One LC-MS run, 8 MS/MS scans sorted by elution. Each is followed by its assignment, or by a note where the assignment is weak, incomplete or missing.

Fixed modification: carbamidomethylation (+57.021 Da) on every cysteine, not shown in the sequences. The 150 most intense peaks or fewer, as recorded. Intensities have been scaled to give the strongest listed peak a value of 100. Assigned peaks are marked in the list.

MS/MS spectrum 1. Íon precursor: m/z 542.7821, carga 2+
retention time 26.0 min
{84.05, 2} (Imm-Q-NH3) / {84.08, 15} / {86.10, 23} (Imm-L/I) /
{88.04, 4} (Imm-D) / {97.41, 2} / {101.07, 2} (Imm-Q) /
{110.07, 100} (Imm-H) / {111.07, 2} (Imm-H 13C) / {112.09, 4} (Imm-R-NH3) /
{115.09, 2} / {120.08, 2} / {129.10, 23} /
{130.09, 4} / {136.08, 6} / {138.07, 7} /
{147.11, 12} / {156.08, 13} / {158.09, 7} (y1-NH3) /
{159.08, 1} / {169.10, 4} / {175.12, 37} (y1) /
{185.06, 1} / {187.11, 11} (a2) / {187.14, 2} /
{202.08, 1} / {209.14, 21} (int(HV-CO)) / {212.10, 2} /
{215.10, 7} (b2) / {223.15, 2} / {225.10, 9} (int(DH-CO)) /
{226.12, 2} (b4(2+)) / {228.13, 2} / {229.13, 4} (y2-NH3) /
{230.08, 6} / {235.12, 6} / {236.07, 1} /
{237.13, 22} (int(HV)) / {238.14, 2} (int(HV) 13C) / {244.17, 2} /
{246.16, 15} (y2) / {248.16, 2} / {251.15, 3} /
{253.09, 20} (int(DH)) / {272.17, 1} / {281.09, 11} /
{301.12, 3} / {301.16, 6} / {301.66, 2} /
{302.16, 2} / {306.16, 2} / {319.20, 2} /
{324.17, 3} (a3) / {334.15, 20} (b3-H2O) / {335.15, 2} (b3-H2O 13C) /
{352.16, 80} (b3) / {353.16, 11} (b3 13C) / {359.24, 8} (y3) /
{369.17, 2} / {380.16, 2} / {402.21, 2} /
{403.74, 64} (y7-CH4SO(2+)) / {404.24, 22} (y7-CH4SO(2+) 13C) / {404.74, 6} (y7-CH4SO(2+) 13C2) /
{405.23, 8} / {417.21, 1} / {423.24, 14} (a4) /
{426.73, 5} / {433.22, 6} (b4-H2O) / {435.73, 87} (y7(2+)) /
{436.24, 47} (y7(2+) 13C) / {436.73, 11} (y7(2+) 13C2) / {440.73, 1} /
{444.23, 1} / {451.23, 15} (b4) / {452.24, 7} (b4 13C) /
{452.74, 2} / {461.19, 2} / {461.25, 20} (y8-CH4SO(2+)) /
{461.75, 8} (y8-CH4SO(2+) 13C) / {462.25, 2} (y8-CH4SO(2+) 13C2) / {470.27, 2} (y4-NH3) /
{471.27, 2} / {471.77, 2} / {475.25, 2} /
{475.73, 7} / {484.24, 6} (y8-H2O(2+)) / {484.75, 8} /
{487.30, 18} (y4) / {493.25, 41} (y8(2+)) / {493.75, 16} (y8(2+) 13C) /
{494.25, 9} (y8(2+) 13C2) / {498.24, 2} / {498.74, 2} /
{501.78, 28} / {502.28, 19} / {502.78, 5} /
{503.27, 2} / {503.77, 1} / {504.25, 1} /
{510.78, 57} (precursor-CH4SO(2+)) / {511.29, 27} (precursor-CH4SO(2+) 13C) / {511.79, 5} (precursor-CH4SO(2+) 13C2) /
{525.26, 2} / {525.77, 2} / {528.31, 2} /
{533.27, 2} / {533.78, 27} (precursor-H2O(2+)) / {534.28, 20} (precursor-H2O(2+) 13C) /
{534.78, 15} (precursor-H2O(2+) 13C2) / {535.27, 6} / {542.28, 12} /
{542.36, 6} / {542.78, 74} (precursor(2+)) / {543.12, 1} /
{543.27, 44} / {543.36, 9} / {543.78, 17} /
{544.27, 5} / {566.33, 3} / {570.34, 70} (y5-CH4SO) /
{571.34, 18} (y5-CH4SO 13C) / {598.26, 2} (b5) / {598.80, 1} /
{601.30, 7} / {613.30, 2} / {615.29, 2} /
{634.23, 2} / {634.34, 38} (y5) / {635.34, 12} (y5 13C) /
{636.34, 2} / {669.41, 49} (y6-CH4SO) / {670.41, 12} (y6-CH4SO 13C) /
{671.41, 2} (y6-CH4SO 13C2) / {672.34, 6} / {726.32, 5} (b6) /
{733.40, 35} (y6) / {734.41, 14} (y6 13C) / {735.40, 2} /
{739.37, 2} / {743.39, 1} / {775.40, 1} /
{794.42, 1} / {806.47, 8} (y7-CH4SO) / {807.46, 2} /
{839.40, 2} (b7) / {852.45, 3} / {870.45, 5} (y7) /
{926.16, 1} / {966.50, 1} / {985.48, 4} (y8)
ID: VDHVM[Oxidation]QLAR
Match probability: 99%
Bonds covered: 8 of 8

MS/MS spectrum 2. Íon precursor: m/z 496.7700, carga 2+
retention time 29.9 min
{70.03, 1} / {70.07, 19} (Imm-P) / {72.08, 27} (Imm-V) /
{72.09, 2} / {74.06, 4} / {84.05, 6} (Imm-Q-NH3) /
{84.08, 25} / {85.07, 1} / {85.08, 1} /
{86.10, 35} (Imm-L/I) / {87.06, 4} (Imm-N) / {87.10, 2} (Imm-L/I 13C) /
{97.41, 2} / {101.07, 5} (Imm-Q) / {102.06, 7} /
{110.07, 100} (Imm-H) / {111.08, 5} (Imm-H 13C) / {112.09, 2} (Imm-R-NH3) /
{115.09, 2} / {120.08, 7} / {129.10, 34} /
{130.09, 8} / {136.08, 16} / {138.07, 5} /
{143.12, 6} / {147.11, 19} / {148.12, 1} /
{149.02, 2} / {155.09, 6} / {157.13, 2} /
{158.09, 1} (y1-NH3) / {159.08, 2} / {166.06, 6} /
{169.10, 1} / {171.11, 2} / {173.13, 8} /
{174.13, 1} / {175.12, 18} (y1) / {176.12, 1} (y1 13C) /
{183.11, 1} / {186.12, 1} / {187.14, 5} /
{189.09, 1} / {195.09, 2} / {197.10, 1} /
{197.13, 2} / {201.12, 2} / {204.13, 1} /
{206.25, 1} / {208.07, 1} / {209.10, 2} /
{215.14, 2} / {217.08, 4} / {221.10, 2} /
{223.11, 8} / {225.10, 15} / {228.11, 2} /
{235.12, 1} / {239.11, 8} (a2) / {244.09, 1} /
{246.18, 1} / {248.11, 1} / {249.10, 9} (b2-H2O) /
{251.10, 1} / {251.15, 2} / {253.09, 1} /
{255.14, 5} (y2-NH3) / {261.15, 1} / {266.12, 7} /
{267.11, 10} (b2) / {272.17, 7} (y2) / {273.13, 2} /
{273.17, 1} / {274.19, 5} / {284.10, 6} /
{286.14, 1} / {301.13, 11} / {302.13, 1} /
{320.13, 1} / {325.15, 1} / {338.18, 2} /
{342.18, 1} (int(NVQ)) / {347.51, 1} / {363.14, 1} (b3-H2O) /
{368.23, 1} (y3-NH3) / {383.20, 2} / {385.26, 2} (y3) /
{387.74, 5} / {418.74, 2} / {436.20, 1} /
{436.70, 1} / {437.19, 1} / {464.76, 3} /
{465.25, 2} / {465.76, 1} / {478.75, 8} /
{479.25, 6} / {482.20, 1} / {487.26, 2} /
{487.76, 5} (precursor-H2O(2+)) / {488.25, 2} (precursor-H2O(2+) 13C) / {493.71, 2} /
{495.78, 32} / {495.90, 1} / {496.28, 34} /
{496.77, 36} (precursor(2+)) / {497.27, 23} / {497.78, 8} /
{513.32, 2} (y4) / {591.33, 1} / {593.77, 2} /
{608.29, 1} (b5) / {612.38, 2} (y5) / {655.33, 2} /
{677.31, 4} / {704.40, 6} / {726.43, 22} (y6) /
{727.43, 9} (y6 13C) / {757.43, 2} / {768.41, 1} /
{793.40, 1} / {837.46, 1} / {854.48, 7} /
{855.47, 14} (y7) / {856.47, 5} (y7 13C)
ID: HQ[Deamidated]NVQLPR
Match probability: 65%
Runners-up: HQNVQLPR isolated at M+1 [20%]; none of these [15%]
The 1 Da shift has two readings: isotope or deamidation.

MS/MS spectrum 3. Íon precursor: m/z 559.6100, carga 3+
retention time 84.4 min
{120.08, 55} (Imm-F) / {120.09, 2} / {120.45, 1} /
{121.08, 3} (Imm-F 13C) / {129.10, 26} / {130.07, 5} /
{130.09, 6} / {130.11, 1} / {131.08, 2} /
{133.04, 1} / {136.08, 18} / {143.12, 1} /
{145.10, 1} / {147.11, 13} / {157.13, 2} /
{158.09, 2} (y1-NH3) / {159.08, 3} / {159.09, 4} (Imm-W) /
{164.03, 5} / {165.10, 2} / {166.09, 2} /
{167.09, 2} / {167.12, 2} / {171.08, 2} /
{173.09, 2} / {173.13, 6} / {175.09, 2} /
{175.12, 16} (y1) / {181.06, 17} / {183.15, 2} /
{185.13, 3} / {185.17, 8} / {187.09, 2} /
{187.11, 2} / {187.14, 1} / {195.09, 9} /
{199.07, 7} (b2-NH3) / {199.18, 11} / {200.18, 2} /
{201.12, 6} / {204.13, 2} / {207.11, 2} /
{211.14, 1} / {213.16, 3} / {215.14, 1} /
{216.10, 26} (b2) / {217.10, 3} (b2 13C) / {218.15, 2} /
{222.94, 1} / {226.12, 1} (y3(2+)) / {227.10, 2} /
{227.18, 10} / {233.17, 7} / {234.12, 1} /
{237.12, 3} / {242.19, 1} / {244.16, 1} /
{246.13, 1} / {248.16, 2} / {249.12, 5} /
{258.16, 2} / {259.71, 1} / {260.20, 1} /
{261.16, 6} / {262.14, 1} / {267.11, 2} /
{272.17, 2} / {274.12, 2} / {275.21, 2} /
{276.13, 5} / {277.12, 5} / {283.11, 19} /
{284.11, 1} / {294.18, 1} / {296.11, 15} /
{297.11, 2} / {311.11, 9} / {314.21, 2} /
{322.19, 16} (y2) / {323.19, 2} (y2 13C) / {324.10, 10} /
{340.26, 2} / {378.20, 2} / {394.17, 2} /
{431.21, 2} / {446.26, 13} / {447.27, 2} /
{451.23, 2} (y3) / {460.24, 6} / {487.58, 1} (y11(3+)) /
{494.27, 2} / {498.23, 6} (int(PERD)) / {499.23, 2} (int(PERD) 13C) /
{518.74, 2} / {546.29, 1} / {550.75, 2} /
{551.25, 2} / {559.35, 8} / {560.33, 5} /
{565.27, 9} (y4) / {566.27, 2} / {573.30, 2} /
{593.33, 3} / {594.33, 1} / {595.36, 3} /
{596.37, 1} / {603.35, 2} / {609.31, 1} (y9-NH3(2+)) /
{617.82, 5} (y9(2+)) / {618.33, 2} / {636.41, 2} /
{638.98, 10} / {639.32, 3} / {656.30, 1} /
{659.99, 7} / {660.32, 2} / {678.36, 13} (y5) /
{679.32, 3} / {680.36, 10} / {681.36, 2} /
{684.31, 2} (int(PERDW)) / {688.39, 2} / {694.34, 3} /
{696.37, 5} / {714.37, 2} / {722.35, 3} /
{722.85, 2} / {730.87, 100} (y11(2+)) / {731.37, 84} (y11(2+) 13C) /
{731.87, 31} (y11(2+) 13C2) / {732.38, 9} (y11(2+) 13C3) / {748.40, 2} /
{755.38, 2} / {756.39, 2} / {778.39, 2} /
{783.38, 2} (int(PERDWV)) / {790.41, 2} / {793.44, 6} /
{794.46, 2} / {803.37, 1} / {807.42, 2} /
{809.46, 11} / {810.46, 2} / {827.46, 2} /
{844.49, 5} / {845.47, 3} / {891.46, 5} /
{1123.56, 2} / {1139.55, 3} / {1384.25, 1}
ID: SQPERDWVLNEFR isolated at M+1
Match probability: 90%
Bonds covered: 7 of 12

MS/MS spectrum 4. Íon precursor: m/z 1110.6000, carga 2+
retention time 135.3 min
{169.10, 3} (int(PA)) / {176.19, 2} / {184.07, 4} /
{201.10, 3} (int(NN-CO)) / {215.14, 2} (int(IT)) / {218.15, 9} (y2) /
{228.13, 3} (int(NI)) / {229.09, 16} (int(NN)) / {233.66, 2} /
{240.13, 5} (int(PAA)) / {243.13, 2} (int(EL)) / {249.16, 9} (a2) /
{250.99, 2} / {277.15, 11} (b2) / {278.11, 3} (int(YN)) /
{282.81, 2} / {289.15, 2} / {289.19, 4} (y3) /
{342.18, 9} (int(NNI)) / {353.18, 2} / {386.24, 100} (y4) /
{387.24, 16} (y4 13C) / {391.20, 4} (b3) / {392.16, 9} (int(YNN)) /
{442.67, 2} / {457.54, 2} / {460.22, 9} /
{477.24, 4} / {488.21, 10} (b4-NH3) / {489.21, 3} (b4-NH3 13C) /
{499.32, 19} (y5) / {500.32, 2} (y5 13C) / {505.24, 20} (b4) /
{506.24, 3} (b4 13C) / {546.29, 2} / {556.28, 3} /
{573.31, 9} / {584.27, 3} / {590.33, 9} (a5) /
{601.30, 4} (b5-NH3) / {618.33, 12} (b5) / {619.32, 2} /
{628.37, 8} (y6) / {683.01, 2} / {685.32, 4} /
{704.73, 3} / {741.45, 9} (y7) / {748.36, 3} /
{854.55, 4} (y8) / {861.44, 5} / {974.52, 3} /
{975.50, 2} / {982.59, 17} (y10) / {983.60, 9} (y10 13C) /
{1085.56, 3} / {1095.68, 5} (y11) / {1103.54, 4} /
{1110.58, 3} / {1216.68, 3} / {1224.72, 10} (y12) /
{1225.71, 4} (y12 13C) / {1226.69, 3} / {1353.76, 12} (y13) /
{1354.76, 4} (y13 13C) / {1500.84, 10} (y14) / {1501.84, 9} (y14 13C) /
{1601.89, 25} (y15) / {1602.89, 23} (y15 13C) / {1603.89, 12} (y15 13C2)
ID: LYNNITFEELGALLEIPAAK isolated at M+1
Match probability: 90%
Bonds covered: 16 of 19

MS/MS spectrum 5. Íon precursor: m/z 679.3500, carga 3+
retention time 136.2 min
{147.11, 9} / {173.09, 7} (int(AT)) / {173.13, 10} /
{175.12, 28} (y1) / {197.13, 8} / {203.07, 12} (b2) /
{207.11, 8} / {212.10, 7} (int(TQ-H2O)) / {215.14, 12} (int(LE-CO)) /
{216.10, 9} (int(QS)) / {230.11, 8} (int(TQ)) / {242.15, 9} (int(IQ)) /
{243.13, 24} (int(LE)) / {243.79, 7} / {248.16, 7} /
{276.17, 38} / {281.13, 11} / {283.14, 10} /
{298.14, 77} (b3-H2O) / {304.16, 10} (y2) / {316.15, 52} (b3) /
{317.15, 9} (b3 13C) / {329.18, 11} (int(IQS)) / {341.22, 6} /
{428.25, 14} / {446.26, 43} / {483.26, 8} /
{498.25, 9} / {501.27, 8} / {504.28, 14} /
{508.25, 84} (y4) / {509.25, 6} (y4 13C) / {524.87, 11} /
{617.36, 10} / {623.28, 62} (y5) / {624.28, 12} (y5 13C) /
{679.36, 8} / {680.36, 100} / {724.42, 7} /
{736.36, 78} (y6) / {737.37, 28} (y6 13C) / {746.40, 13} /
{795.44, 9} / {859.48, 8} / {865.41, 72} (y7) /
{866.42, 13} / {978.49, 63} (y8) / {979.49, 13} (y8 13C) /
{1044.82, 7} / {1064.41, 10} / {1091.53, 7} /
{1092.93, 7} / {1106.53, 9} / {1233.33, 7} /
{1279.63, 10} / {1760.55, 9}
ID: DSLIQSLATQLELDGFER isolated at M+1
Match probability: 90%
Bonds covered: 9 of 17

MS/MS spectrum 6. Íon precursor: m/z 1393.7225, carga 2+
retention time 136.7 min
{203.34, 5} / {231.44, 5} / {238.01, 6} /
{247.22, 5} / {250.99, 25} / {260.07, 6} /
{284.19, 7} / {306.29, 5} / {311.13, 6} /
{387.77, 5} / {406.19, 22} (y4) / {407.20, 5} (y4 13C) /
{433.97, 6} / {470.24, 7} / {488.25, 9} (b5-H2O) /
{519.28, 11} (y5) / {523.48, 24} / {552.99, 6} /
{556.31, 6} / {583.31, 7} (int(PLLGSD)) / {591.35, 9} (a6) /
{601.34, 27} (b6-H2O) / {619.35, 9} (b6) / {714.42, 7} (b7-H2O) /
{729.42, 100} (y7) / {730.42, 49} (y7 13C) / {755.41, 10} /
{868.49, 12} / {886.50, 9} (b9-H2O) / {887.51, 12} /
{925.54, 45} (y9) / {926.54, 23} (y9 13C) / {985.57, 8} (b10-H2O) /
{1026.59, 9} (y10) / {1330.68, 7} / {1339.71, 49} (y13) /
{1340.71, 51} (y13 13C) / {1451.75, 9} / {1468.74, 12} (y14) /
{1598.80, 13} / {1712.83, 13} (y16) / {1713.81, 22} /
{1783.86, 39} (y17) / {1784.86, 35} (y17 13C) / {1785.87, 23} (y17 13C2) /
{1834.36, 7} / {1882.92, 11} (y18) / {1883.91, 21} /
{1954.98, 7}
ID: TFLGSILTAVADEEPESTPVPLLGSDK
Match probability: 90%
Bonds covered: 11 of 26

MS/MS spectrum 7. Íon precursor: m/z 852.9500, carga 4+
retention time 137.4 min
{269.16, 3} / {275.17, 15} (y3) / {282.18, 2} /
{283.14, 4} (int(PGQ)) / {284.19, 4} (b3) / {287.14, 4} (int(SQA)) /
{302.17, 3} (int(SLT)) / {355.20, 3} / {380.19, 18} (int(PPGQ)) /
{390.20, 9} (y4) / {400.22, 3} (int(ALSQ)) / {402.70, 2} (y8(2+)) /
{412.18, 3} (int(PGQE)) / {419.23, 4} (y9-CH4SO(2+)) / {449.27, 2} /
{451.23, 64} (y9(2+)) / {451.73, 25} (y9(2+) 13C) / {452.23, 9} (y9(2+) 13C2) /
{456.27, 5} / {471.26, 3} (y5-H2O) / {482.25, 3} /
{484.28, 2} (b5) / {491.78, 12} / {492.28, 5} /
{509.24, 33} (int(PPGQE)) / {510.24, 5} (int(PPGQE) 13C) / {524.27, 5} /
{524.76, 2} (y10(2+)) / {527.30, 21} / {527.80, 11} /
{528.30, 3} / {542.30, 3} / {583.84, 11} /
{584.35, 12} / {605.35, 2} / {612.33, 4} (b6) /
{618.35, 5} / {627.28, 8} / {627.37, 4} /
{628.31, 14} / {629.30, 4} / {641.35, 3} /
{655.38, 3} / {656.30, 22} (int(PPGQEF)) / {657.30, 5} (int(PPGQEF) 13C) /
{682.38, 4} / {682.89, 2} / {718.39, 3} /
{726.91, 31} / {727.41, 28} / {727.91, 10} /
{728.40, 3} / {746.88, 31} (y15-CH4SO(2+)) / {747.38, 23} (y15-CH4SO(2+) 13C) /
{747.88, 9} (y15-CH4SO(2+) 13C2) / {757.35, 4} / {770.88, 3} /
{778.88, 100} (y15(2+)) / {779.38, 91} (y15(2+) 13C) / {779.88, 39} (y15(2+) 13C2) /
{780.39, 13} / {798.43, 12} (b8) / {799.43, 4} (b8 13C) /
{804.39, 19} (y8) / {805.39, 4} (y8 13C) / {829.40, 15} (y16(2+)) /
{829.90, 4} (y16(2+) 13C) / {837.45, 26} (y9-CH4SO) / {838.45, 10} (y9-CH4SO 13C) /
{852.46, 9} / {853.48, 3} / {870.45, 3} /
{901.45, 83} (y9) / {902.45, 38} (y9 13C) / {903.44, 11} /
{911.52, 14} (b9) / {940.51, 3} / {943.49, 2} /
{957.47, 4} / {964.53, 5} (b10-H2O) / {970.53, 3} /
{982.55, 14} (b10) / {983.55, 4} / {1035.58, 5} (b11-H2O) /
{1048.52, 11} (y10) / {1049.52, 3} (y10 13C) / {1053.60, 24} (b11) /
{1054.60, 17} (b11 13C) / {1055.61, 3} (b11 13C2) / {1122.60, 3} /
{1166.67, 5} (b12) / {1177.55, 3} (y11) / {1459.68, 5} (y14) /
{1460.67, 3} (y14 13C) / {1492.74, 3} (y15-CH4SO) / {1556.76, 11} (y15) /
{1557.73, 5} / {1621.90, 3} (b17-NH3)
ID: LGLAEQSVLAALSQAVSLTPPGQEFPPAM[Oxidation]VDAGK
Match probability: 99%
Bonds covered: 17 of 33

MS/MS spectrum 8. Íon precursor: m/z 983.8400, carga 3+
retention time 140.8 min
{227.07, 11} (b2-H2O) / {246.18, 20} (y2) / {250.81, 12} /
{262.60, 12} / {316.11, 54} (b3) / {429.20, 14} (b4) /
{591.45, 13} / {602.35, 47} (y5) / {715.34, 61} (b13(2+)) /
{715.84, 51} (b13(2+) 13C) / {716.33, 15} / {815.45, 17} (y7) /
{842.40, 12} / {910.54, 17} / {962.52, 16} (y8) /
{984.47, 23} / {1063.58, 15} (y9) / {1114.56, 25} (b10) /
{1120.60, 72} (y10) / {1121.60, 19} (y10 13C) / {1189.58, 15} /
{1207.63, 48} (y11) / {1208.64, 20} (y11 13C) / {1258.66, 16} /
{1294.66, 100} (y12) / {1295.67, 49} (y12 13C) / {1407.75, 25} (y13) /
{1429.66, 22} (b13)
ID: EDALKDLN[Deamidated]TLAEDLLSSGTFNVDQIVK
Match probability: 98%
Bonds covered: 13 of 26

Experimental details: The sample was taken from Homo sapiens. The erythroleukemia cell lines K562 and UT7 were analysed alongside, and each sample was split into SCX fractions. Sample conditions: material: cord blood-derived erythroid cells; fraction: SCX fraction 4; method: Q Exactive, label-free. Enzyme used for proteolysis: trypsin. Fragmentation | HCD.